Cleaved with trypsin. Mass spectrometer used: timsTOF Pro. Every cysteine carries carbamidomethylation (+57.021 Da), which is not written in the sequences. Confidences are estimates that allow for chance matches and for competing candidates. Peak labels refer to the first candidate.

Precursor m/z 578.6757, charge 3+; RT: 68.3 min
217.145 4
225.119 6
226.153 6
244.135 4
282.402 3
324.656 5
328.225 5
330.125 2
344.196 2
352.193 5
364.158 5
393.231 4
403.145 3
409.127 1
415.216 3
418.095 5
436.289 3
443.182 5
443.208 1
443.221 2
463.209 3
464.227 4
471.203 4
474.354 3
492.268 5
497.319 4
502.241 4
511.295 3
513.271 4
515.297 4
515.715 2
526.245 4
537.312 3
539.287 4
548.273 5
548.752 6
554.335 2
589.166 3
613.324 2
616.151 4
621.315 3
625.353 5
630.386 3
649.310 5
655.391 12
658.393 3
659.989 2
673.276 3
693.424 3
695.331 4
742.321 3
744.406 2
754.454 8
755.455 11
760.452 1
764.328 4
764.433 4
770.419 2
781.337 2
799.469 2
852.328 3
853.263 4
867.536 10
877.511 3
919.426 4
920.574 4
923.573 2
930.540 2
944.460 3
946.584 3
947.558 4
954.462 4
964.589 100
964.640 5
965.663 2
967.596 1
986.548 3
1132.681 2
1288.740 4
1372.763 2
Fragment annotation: 497.32 y4, 554.34 y5, 655.39 y6, 754.45 y7, 867.54 y8, 964.59 y9, 760.45 y14++, 328.23 b3, 770.42 b7, 537.31 y5-NH3, 946.58 y9-H2O, 947.56 y9-NH3, 630.39 y12-H2O++
Top candidate: TIIEEAIPIVTGPKPR [99%]
Molecular formula: C79H136N20O23
Theoretical neutral mass: 1733.0087 Da
Error: -2.0 ppm
Matched intensity: 39%
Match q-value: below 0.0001
Order taken from the database: T1-I2, E4-I7, P13-R16